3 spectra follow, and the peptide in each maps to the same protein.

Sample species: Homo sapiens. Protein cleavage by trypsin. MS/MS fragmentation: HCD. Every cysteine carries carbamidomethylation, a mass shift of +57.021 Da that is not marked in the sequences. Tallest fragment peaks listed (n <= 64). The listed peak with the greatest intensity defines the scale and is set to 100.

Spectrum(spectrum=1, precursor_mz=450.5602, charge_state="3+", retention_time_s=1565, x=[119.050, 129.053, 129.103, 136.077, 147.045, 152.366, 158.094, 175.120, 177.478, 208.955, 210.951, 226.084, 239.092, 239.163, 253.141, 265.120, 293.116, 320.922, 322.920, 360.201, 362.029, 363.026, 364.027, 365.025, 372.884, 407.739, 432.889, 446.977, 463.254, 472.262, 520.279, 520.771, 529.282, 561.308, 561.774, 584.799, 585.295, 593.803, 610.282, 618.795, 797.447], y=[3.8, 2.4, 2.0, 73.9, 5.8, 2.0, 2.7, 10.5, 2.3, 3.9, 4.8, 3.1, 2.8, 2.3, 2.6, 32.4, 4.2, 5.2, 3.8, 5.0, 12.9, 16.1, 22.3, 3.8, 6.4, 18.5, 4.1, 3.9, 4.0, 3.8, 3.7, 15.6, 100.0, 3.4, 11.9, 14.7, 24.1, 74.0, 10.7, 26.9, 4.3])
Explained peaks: 136.077 -> immonium Y; 158.094 -> y1-NH3; 175.120 -> y1; 265.120 -> a2; 293.116 -> b2; 360.201 -> y3; 407.739 -> y7^2+; 463.254 -> y8-H2O^2+; 472.262 -> y8^2+; 520.279 -> y9-H2O^2+; 520.771 -> y9-NH3^2+; 529.282 -> y9^2+; 584.799 -> y10-H2O^2+; 585.295 -> y10-NH3^2+; 593.803 -> y10^2+; 797.447 -> y7-NH3
Suggested sequence: YENEGQRINAR, probability 99%

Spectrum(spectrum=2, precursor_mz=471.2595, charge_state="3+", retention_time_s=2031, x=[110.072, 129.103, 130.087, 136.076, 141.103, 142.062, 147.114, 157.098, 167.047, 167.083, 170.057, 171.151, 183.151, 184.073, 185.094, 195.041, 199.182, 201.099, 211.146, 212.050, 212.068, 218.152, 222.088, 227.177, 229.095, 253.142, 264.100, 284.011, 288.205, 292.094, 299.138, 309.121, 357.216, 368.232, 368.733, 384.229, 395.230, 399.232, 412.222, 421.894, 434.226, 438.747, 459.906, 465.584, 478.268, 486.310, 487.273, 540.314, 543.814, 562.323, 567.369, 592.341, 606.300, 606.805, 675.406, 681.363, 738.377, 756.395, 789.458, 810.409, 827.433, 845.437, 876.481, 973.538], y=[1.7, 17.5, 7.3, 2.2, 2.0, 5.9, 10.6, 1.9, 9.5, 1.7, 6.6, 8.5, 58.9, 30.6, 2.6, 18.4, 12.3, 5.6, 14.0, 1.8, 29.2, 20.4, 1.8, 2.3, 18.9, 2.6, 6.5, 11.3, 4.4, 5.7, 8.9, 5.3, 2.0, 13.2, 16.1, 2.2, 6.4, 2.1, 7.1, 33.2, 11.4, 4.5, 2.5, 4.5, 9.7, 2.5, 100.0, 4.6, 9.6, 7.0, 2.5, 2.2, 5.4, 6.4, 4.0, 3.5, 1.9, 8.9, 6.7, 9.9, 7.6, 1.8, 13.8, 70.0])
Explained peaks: 129.103 -> y1-H2O; 130.087 -> y1-NH3; 147.114 -> y1; 157.098 -> internal-PS-CO; 167.083 -> internal-PS-H2O; 183.151 -> internal-PI-CO; 185.094 -> internal-PS; 201.099 -> a2; 211.146 -> internal-PI; 212.068 -> b2-NH3; 218.152 -> y2; 229.095 -> b2; 299.138 -> internal-PSN; 309.121 -> b3-NH3; 395.230 -> y7^2+; 412.222 -> internal-IPSN; 434.226 -> y4; 438.747 -> y8^2+; 465.584 -> precursor-NH3^3+; 478.268 -> y9-H2O^2+; 487.273 -> y9^2+; 540.314 -> internal-PSNLK; 543.814 -> y10^2+; 562.323 -> y5; 592.341 -> y11^2+; 675.406 -> y6; 789.458 -> y7; 876.481 -> y8; 973.538 -> y9
Suggested sequence: NNPIPSNLKSEAK, probability 99%

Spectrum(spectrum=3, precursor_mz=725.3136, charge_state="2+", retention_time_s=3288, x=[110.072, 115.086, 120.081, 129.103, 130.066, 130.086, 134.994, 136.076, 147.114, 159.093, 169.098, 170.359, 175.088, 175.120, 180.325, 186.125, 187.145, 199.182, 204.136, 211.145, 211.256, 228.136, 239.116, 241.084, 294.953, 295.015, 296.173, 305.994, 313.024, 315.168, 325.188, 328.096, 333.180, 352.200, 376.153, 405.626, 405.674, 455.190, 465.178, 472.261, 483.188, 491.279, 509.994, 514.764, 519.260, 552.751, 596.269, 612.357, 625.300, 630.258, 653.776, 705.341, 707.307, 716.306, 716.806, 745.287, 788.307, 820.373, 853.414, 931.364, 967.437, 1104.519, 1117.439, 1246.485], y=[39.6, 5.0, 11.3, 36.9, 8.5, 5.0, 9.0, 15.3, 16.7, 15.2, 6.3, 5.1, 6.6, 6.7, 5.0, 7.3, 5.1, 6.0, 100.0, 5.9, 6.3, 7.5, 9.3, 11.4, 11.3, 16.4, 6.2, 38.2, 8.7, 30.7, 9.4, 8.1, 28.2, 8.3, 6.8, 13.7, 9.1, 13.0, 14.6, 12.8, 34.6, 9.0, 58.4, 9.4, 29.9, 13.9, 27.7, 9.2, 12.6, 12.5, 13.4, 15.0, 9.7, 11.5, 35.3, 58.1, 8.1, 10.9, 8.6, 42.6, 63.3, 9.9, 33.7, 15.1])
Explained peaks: 110.072 -> immonium H; 120.081 -> immonium F; 129.103 -> y1-H2O; 130.086 -> y1-NH3; 147.114 -> y1; 159.093 -> immonium W; 186.125 -> y2-H2O; 204.136 -> y2; 241.084 -> b2-H2O; 315.168 -> y3-H2O; 333.180 -> y3; 455.190 -> a4; 465.178 -> b4-H2O; 483.188 -> b4; 519.260 -> y4; 552.751 -> y8^2+; 596.269 -> y9^2+; 630.258 -> b5; 653.776 -> y10^2+; 705.341 -> y5; 716.306 -> precursor-H2O^2+; 716.806 -> precursor-NH3^2+; 745.287 -> b6; 820.373 -> y6; 931.364 -> b7; 967.437 -> y7; 1117.439 -> b8; 1246.485 -> b9
Suggested sequence: (ac)-TDSHFDWWEGK, probability 99%

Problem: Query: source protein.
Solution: SH3 domain-containing YSC84-like protein 1 (SH3YL1, Q96HL8).

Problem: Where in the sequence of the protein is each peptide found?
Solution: NNPIPSNLKSEAK (2-14), YENEGQRINAR (214-224), TDSHFDWWEGK (316-326).

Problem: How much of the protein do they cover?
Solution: That is 35 of 342 residues, so 10%.